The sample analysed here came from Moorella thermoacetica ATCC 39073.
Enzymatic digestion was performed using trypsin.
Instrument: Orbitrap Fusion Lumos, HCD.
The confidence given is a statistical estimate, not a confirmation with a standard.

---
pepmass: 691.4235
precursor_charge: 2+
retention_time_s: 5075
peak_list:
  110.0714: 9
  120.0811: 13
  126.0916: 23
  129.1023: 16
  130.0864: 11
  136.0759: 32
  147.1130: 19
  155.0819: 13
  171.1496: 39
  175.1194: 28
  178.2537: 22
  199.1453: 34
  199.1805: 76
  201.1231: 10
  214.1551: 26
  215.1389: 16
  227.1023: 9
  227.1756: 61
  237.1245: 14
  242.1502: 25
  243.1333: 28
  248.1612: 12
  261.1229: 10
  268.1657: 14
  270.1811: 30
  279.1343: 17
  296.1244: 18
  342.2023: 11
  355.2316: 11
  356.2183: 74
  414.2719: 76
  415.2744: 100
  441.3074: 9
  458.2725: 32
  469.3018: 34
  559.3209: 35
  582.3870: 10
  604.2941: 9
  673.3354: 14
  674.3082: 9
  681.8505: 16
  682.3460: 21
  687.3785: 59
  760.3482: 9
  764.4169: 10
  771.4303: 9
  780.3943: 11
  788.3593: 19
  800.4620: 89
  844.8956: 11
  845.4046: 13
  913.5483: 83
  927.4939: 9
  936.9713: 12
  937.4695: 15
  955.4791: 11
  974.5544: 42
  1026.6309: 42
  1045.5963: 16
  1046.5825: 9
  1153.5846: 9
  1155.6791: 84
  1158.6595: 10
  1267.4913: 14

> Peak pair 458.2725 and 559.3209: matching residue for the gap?
Between the peaks lies a gap of 101.0484, matching threonine (T), for which the residue mass is 101.0477.

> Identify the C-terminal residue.
Arginine, written R.

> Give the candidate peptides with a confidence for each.
IIEILLQTPSVR
How sure: near certain

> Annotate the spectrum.
y1 = 175.1194, a2 = 199.1805, int LQ-28 = 214.1551, int IE-28 = 215.1389, b2 = 227.1756, int LQ = 242.1502, int IE = 243.1333, int LLQ = 355.2316, b3 = 356.2183, a4 = 441.3074, y4 = 458.2725, b4 = 469.3018, y5 = 559.3209, b5 = 582.3870, y6 = 687.3785, y7 = 800.4620, y8 = 913.5483, y9 = 1026.6309, y10 = 1155.6791